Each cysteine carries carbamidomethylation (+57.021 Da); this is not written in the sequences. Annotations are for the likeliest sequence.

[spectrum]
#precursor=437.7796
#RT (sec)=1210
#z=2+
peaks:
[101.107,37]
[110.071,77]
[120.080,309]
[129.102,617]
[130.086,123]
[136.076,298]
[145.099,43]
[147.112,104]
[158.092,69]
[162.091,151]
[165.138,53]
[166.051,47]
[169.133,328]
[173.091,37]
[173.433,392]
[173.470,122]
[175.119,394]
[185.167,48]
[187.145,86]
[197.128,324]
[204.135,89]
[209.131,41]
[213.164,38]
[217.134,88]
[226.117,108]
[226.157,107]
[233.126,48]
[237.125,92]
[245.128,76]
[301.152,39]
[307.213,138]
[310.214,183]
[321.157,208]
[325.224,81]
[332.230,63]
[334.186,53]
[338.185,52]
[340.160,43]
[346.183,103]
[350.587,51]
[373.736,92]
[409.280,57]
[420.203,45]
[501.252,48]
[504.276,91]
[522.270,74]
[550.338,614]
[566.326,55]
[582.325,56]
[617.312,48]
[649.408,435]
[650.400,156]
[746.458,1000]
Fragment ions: 175.119 y(1) +R, 338.185 y(2) +Y, 550.338 y(4) +IV, 649.408 y(5) +V, 746.458 y(6) +P, 373.736 y(6)(2+), 226.157 b(2) +KP, 325.224 b(3) +V, 158.092 y(1)-NH3, 321.157 y(2)-NH3, 209.131 b(2)-NH3, 307.213 b(3)-H2O, 101.107 a(1), 169.133 int. PV-CO, 197.128 int. PV, 310.214 int. PVI, 136.076 imm(Y)
Sequence: KPVIVYR
Conf.: 0.98
Molecular formula: C42H71N11O9 | Error: +1.2 ppm | Backbone bonds with an ion: 5 of 6 | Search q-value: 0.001 | Protein match: Major outer membrane protein (HMPREF0397_1003, D5RCR8) | Position in protein: 40-46 | Termini: one end was not made by the enzyme

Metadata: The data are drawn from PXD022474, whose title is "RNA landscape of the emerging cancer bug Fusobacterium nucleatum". Organism: Fusobacterium nucleatum subsp. nucleatum ATCC 23726. Protease for the digest: trypsin. Instrument: Orbitrap Fusion, HCD.